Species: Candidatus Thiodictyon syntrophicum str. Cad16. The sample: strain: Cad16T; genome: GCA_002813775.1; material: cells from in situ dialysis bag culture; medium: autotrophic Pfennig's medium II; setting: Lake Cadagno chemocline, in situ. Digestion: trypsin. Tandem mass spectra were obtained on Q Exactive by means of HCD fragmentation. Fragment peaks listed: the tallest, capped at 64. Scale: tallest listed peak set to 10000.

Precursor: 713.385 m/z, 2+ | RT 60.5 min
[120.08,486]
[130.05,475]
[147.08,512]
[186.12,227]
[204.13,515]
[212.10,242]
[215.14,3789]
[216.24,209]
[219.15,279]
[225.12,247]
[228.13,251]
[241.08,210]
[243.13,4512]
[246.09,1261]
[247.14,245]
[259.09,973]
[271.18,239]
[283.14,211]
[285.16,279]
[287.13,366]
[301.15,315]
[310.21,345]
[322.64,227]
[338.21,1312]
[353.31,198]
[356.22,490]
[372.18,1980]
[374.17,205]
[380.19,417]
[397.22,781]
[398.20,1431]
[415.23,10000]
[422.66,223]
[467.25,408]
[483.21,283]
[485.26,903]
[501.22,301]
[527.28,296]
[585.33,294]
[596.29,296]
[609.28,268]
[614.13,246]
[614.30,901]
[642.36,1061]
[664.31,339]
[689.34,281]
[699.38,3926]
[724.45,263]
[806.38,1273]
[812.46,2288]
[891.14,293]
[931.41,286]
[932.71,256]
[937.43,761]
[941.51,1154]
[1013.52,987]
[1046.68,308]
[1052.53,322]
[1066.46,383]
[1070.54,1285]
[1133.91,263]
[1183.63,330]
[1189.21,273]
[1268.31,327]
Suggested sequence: EIIEEIGGGIPNGK
Conf.: 0.99
Close rivals: nothing close
PTMs: none | Intensity explained: 75% | Cleavages seen: 9 of 13 | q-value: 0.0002 | Source protein: NADH-quinone oxidoreductase subunit F (THSYN_09500, A0A2K8U6I0) | Location: 384-397 | Residues whose order the peaks leave open: E1-I2, G9-I10, P11-N12, G13-K14
Ions assigned:
186.12: y2-18
204.13: y2
212.10: PN internal
215.14: a2
225.12: b2-18
228.13: IGG internal
241.08: EE-18 internal
243.13: b2
259.09: EE internal
285.16: IGGG internal
301.15: y3-17
338.21: b3-18
356.22: b3
372.18: IEE internal
397.22: y4-18
398.20: y4-17
415.23: y4
467.25: b4-18
485.26: b4
585.33: y6
596.29: b5-18
614.30: b5
642.36: y7
699.38: y8
812.46: y9
941.51: y10
1052.53: y11-18
1070.54: y11
1183.63: y12